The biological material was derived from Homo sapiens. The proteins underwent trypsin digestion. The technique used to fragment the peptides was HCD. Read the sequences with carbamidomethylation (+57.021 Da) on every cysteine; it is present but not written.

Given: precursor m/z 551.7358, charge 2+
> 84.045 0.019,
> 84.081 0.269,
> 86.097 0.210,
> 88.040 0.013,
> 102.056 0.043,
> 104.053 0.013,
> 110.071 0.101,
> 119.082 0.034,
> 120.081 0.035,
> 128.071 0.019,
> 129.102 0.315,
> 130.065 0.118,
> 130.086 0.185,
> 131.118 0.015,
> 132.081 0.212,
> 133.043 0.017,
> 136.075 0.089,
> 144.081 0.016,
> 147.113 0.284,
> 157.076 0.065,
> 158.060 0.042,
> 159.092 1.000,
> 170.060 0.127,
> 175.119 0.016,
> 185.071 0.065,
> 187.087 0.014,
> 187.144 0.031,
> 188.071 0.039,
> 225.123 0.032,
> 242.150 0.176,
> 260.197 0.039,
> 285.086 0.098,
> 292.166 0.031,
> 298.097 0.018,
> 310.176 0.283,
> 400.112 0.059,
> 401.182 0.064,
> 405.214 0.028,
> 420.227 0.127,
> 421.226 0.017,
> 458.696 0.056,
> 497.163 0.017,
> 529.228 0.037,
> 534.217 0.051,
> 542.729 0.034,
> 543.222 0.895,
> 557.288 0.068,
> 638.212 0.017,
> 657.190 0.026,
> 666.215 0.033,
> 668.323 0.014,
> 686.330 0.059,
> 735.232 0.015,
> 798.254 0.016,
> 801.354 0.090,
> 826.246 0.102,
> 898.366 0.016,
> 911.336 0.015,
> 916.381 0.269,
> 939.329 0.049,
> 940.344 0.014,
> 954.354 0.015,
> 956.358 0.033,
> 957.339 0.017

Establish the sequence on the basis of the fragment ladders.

For the precursor at m/z 551.7358 in charge state 2+, the neutral mass is 1101.457 Da.

Here is the y series, read from the C-terminus and starting from water plus a proton (19.018):
y1 147.113: +128.095 = K
y2 260.197: +113.084 = L/I
y3 420.227: +160.030 = C(+57.02)
y4 557.288: +137.061 = H
y5 686.330: +129.042 = E
y6 801.354: +115.024 = D
y7 916.381: +115.027 = maybe D
Remaining mass between the last y ion and MH+: 186.08 = W

From these steps alone: W[115.027 Da]DEHCLK. Read L as L or I.

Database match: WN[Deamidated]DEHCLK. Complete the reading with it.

Gap 115.027 -> N[Deamidated] (115.027)
The whole peptide comes to 1101.455 Da, against 1101.457 measured.

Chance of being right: 0.99
Ion assignments: 84.045 -> imm(E-H2O) | 84.081 -> imm(K-NH3) | 86.097 -> imm(L/I) | 88.040 -> imm(D) | 102.056 -> imm(E) | 110.071 -> imm(H) | 129.102 -> y1-H2O | 130.086 -> y1-NH3 | 133.043 -> imm(C(cam)) | 147.113 -> y1 | 159.092 -> imm(W) | 260.197 -> y2 | 285.086 -> b2-NH3 | 298.097 -> internal HC | 400.112 -> b3-NH3 | 401.182 -> y6++ | 420.227 -> y3 | 458.696 -> y7++ | 497.163 -> internal N[Deamidated]DEH | 542.729 -> parent-H2O++ | 543.222 -> parent-NH3++ | 557.288 -> y4 | 666.215 -> b5-NH3 | 668.323 -> y5-H2O | 686.330 -> y5 | 801.354 -> y6 | 826.246 -> b6-NH3 | 898.366 -> y7-H2O | 916.381 -> y7 | 939.329 -> b7-NH3 | 956.358 -> b7